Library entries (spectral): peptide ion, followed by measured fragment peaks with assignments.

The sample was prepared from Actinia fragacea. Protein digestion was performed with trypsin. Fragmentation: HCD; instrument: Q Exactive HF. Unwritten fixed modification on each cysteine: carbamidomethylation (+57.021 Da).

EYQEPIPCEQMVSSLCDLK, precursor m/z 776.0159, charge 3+
101.071 98 imm Q
104.053 27 imm M
120.080 204
129.102 40 y1-H2O
130.086 26 y1-NH3
136.075 75 imm Y
147.112 49 y1
159.091 27
175.118 36
183.075 45
183.148 73
184.107 35
187.107 25
200.102 93
201.122 47
211.143 54
212.102 346
217.081 30
229.117 41
229.153 29
230.094 33
233.126 25
241.080 39
243.133 30
247.108 26
258.089 87
258.106 46
260.195 42 y2
263.138 69
265.117 35 a2
265.152 26
272.170 56
275.101 26 b2-H2O
276.063 31
282.179 67
303.775 34
313.110 25
346.137 178
347.101 28
355.158 40 internal-QEP
359.169 321 internal-QMV
364.147 72
375.221 32 y3
379.195 40
384.149 29
387.130 72 internal-PCE
389.147 25 internal-EQM
403.158 113 b3-H2O
413.215 38
418.137 25 internal-CEQ
421.169 32 b3
449.201 27
458.236 68
459.218 106
476.247 999
494.255 27
515.189 130 internal-PCEQ
520.770 123
532.201 49 b4-H2O
535.250 61 y4
541.275 41
550.209 56 b4
575.316 33
589.332 108
594.303 49
613.329 27
630.354 30
640.339 63
641.330 34
646.226 36 internal-PCEQM
648.332 30 y5
658.349 58
715.372 103
735.363 43 y6
741.843 27
760.342 76 b6
783.845 150 y13++
807.365 38
822.398 245 y7
830.391 36
842.889 32
899.430 36
906.459 24
921.463 150 y8
943.475 52
949.952 25
985.515 28
986.011 44
1020.497 28
1040.531 329
1052.508 95 y9
1064.990 24
1163.533 29 y10-NH3
1180.557 34 y10
1206.576 36
1244.660 29
1309.603 47 y11
1335.625 61
1482.689 57
1613.723 34
Estimated confidence: 0.99

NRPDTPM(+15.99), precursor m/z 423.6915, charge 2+
101.071 58
102.055 273 y1-CH4SO
110.071 345
120.080 317
126.054 59
129.066 47
129.102 999
130.049 60
130.086 402
131.117 61
133.042 58
136.075 182
142.122 51
147.112 576
153.065 44
153.102 47
155.081 39
157.096 47
157.133 58
159.076 44
166.052 180 y1
169.133 45
170.092 94
171.076 58
171.112 43
173.091 92
175.118 154
177.102 42
181.060 252
181.096 55
182.068 39
183.112 42
185.164 39
187.143 149
189.086 132
195.076 79
197.128 48
198.086 93
199.070 56
199.107 267 y2-CH4SO
201.123 71
203.102 47
210.691 96
212.102 124
213.086 43
215.138 70
217.081 118
218.149 40
225.097 75
226.154 46
227.101 47
236.066 46
240.133 139
241.081 54
242.149 44
244.165 64
245.058 42
254.124 163 b2-NH3
258.144 115
260.196 45
262.084 114
262.138 48
263.105 571 y2
271.150 199 b2
277.137 39
288.201 48
318.165 217
319.159 141
322.670 45
353.678 59
363.185 70
369.678 41
374.682 72
382.686 78
391.691 135 precursor-CH4SO++
396.270 557
418.227 102
471.290 338
476.269 74
483.228 557 b4
502.276 101
520.912 51
521.245 67
521.579 45
540.208 38
540.247 116
553.289 50
556.281 105 a5
566.264 218 b5-H2O
584.275 455 b5
585.331 98
591.292 71
629.336 48
631.313 154
644.332 57
661.322 50
678.352 53
720.336 57
732.359 246
742.344 66
Estimated confidence: 0.95

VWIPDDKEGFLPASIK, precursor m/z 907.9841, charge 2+
101.071 77
104.053 57
116.070 65
120.080 123 imm F
127.086 160
129.102 241 y1-H2O
136.075 94
141.102 49
147.112 154 y1
157.096 52
159.091 130 imm W
169.133 50
173.128 76
175.118 61
183.076 50
183.149 88
185.091 127
186.086 55
187.086 109
200.102 69
201.122 65
211.143 189
213.086 70
228.134 56
229.118 68
230.113 51
244.128 169
245.075 62
256.129 58 internal-PAS
258.145 51
258.158 241 a2
260.196 63 y2
261.122 97
272.159 90 internal-ASI
275.207 79
280.164 142
286.153 999 b2
298.175 125
303.781 101
316.148 53
342.177 94
347.227 59 y3
349.149 53
365.255 51
389.178 262
413.202 71
436.185 48
448.219 64
454.263 102
456.207 116 internal-PDDK
461.251 50
463.215 66
488.247 139
489.251 201
501.373 89
515.318 229 y5
542.242 96
576.279 80
616.396 59
627.320 62
628.398 88 y6
655.328 66
663.351 52
664.375 90
693.279 61
696.391 55
697.392 331
700.362 48 y13-NH3++
707.375 279
708.868 705 y13++
765.407 193 y14++
786.365 61
794.447 267
832.485 154 y8
851.435 127
885.420 56
902.419 212
933.468 127
961.531 97 y9
1004.503 138
1025.466 94
1028.594 432
1075.543 200
1089.623 101 y10
1096.499 97
1157.530 76
1159.631 72
1160.650 75
1174.610 78
1197.544 71
1270.648 71
1288.685 52
1303.661 95
1313.581 69
1374.694 110
1403.700 136
1416.729 827 y13
1529.810 101 y14
1603.818 80
1604.810 106
Estimated confidence: 0.99

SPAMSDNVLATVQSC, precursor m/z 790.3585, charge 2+
101.071 116 imm Q
104.053 134 imm M
110.071 105
120.081 192
129.066 141
129.102 156
130.065 158
130.086 82
132.080 75
133.042 103 imm C(cam)
136.075 161
147.112 118
155.081 74
159.091 383
162.021 107
173.127 111
175.118 92
179.048 999 y1
179.056 80
183.149 75
185.091 176 b2
185.128 86
198.086 112
199.180 205
201.122 186
202.081 77
211.143 85
213.086 417
215.138 188
216.097 188
227.175 165
228.133 216 a3
240.097 250
242.149 136
246.123 151
248.069 80 y2-H2O
256.128 168 b3
258.107 271
259.091 74
261.122 81
266.079 939 y2
268.164 94
270.142 78
272.159 139 internal-ATV
274.117 265
292.131 296
313.185 227
315.144 326
325.186 85
329.181 91 internal-TVQ
353.180 279
358.116 81
359.100 128
363.166 82
371.190 118
374.206 98
376.127 500 y3-H2O
377.110 193 y3-NH3
386.179 227
394.137 311 y3
400.232 185
413.165 84
419.158 364
426.268 95
428.227 292
454.242 89
458.212 99
471.269 340
499.264 635
502.194 98 internal-PAMSD
560.217 88
567.325 80
584.352 92
606.265 236
612.346 117
636.327 88
655.285 82
697.842 177
703.266 140 b7
715.303 130
780.879 183
785.309 154 b8-NH3
794.447 965
802.334 409 b8
839.400 176
889.448 77
906.458 112
907.528 153
915.417 129 b9
968.442 250 b10-H2O
986.455 88 b10
1036.567 177
1059.501 93
1069.487 217 b11-H2O
1079.472 139
1096.499 115
1209.581 131
1239.553 81
1352.644 82
1353.648 85
Estimated confidence: 0.99